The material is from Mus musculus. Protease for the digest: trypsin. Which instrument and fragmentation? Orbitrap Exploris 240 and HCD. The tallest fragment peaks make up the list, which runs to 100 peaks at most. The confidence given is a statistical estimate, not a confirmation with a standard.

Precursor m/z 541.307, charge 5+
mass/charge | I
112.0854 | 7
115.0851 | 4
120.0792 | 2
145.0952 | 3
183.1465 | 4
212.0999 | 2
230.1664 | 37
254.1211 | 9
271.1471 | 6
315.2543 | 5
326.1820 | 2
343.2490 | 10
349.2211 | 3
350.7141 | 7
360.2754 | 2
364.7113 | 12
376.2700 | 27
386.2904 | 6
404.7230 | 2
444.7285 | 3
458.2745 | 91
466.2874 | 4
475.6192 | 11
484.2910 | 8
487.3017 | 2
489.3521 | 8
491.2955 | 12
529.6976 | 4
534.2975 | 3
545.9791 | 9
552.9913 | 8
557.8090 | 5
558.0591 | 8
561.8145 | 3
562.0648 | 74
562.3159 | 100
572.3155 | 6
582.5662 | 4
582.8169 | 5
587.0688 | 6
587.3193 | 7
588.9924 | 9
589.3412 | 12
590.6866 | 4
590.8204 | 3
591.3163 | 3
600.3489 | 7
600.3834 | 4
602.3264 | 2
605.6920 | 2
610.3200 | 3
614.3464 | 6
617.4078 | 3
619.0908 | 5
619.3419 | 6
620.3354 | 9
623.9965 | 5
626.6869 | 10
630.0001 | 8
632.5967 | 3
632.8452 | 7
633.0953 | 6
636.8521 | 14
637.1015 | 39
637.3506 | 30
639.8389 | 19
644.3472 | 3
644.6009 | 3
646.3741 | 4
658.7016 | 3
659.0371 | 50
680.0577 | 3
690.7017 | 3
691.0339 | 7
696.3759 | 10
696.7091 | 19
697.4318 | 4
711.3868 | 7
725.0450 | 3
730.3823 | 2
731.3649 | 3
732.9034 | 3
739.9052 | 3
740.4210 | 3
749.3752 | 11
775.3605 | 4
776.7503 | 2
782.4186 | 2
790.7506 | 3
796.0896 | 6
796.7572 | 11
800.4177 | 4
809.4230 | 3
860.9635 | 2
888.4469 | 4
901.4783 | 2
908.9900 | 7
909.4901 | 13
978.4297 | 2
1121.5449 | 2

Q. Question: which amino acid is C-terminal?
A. It is lysine (K).

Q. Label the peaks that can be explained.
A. 376.2700 -> y1 +K(tmt), 491.2955 -> y2 +D, 620.3354 -> y3 +E, 749.3752 -> y4 +E, 591.3163 -> y7^2 +YIR, 639.8389 -> y8^2 +P, 545.9791 -> y9^3 +K(tmt), 588.9924 -> y10^3 +E, 626.6869 -> y11^3 +L, 659.0371 -> y12^3 +P, 343.2490 -> b1 +(tmt)-I, 458.2745 -> b2 +D, 572.3155 -> b3 +N, 364.7113 -> b4^2 +R, 534.2975 -> b7^2 +PLE, 475.6192 -> b8^3 +K(tmt), 602.3264 -> y3-H2O, 731.3649 -> y4-H2O, 888.4469 -> y5-NH3, 444.7285 -> y5-NH3^2, 711.3868 -> b4-NH3, 404.7230 -> b5-NH3^2, 315.2543 -> a1, 600.3834 -> internal LEK(tmt), 697.4318 -> internal PLEK(tmt), 112.0854 -> immonium R-NH3, 230.1664 -> cleaved tag

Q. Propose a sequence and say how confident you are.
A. (tmt)-IDNRPLEK(tmt)PYIREEDK(tmt)
ID confidence: 99%
Runners-up: none

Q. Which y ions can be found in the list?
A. y1, y2, y3, y4, y7, y8, y9, y10, y11 and y12.